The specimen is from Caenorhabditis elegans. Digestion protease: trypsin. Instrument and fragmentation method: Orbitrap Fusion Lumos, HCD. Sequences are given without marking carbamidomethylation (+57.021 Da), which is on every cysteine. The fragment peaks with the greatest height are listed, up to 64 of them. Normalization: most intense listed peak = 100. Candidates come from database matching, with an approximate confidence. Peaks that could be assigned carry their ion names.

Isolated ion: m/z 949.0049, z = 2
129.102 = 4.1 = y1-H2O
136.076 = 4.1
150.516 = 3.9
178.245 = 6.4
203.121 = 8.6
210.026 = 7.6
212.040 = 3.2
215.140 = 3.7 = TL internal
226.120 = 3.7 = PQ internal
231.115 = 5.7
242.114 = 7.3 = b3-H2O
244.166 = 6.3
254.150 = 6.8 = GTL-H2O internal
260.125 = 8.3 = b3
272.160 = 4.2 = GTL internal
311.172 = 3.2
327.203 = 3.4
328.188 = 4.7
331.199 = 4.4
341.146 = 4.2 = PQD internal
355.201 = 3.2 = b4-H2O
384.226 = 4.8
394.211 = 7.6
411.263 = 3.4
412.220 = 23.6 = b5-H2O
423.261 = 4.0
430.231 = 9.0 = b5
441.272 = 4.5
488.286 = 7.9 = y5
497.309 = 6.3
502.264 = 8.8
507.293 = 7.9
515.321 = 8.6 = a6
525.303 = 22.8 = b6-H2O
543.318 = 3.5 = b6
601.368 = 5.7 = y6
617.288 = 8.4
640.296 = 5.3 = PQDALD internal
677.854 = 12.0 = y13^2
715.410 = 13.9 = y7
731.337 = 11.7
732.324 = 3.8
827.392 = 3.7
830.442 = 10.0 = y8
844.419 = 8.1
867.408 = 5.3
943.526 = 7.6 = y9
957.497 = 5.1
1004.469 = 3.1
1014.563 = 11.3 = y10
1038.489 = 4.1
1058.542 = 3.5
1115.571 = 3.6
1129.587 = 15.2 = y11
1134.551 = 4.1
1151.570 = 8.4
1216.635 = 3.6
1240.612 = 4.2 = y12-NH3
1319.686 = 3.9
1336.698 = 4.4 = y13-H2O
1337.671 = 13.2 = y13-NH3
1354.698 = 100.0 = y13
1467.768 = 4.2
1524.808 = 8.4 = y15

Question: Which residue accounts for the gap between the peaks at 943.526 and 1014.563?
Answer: Difference 71.037, in line with alanine (A) (residue mass 71.037).

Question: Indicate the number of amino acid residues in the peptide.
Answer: 19 amino acid residues.

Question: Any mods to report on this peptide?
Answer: No modifications to list.

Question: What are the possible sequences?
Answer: {"TGTLGLPQDALDNLGNLGK": "99%"}

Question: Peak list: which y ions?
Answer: y5, y6, y7, y8, y9, y10, y11, y13 and y15.

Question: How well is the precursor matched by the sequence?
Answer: The deviation from the calculated m/z of 949.0049 is 0.0 ppm.

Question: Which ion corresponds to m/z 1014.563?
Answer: The m/z 1014.563 peak is y10, meaning the last 10 residues (ALDNLGNLGK), charge 1+.